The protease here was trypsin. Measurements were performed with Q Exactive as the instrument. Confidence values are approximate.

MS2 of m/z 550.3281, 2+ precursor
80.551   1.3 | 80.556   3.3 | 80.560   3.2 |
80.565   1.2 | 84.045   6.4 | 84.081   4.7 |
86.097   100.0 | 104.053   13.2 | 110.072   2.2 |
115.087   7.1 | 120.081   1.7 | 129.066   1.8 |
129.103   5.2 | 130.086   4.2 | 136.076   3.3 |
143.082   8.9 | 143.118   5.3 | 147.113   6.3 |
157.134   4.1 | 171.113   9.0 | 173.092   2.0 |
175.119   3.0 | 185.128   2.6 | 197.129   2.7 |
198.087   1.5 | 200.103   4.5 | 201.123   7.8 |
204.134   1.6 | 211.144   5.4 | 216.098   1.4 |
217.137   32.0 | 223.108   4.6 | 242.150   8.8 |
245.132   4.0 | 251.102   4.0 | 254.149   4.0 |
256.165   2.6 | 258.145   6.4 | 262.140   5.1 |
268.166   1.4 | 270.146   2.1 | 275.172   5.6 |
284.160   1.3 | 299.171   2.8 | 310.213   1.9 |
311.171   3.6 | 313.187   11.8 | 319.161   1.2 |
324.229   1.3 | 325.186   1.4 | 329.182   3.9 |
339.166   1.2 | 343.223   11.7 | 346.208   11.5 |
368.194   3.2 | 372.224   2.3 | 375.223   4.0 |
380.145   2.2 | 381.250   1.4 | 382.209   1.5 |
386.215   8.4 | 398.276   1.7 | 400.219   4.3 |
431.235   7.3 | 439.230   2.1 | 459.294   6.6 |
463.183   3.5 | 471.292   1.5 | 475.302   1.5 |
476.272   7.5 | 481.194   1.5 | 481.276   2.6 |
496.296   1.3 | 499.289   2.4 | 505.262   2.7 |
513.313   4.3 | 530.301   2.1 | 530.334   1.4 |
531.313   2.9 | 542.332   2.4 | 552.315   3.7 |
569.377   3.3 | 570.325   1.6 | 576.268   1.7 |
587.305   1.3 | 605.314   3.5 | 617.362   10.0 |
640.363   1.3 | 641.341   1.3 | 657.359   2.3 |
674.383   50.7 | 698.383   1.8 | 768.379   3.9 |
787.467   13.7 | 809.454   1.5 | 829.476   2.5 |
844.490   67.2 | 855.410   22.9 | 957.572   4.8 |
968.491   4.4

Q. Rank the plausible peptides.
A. AAIGLGSALAQK, probability 99%

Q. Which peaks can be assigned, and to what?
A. imm(Q-17) 84.05 | imm(K-17) 84.08 | imm(L/I) 86.10 | a2 115.09 | y1-18 129.10 | y1-17 130.09 | b2 143.08 | int(IG-28) 143.12 | y1 147.11 | int(AI-28) 157.13 | int(IG) 171.11 | int(AI) 185.13 | int(GSA-18) 198.09 | int(AQ) 200.10 | int(GSA) 216.10 | int(AIG) 242.15 | b3 256.17 | y2-17 258.15 | y2 275.17 | b4 313.19 | y3-17 329.18 | y3 346.21 | y4 459.29 | y5 530.33 | a7 542.33 | b7-18 552.32 | b7 570.33 | y6 617.36 | y7-17 657.36 | y7 674.38 | y8 787.47 | y9 844.49 | y10 957.57
Likely interfering peptide: MLSYETLDK [z=2] - b2 245.13 | y2 262.14 | y3 375.22 | y4 476.27 | y5 605.31 | y6 768.38 | y7 855.41 | y8 968.49